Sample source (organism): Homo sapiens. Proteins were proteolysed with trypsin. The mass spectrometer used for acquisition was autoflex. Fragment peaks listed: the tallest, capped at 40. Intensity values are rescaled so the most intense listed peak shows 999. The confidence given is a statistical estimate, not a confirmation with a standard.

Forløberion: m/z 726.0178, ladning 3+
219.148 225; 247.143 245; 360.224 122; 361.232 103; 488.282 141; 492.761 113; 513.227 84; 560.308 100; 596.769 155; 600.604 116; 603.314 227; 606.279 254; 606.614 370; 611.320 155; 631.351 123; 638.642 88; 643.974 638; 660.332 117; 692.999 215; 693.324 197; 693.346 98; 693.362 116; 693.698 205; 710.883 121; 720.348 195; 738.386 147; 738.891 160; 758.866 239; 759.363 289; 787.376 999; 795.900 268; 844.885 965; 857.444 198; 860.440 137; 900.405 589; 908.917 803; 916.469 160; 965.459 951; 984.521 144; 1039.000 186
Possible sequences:
  VFLQDGPARPAS(ph)PEAGNTLR	almost certain, 99%
Mods: phosphorylation on S12
Formula: C91H147N28O32P
Explained intensity: 91%
Backbone bonds with an ion: 10 of 19
From protein: Anaphase-promoting complex subunit 2 (ANAPC2, Q9UJX6)
Location: 303-322
Measured neutral mass: 2175.032 Da
Order taken from the database: P7-R9, P10-S12, P13-E14, G16-R20
Peaks accounted for: 219.148 -> a2; 247.143 -> b2; 360.224 -> b3; 488.282 -> b4; 492.761 -> b9++; 560.308 -> y5; 596.769 -> y11++; 603.314 -> b5; 606.279 -> y17+++; 606.614 -> y17+++ M+1; 611.320 -> b12-H3PO4++; 631.351 -> y6; 643.974 -> y18+++; 660.332 -> b6; 692.999 -> y19+++; 693.362 -> parent-H3PO4+++; 693.698 -> parent-H3PO4+++ M+1; 720.348 -> parent-NH3+++; 738.386 -> y15-H3PO4++; 738.891 -> y15-H3PO4++ M+1; 758.866 -> y14++; 759.363 -> y14++ M+1; 787.376 -> y15++; 795.900 -> y16-H3PO4++; 844.885 -> y16++; 857.444 -> y8; 900.405 -> y17-NH3++; 908.917 -> y17++; 916.469 -> y18-H3PO4++; 965.459 -> y18++; 984.521 -> b9; 1039.000 -> y19++